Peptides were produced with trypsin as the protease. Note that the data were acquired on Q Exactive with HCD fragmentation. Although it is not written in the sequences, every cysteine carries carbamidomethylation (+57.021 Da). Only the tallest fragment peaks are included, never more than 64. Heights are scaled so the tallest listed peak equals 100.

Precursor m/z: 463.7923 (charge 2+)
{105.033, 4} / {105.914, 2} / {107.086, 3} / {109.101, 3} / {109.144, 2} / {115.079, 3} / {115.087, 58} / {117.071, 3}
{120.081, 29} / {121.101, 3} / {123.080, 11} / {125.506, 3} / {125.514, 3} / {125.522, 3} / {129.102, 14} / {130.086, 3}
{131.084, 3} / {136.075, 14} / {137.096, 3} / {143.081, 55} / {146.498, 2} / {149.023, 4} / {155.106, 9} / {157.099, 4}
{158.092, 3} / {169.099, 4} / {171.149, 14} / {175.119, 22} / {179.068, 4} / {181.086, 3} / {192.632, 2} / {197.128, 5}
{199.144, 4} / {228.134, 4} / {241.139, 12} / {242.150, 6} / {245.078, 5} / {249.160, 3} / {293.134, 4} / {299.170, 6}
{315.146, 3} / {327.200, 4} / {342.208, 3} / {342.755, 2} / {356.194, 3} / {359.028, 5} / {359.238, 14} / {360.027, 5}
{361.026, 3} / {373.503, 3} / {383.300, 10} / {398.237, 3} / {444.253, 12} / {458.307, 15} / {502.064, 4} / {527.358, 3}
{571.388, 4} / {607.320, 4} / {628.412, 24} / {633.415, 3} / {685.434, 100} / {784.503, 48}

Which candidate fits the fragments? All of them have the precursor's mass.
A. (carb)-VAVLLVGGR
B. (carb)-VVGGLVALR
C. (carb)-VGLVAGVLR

Selected: B, (carb)-VVGGLVALR.

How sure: 90%
Peak assignments: y7 at 685.43, a1 at 115.09, b1 at 143.08, y8 at 784.50, y6 at 628.41, y1 at 175.12, y4 at 458.31, y3 at 359.24, b2 at 242.15, b3 at 299.17, y5 at 571.39, VGGL internal at 327.20, GGL internal at 228.13, y1-NH3 at 158.09, b4 at 356.19, y3-NH3 at 342.21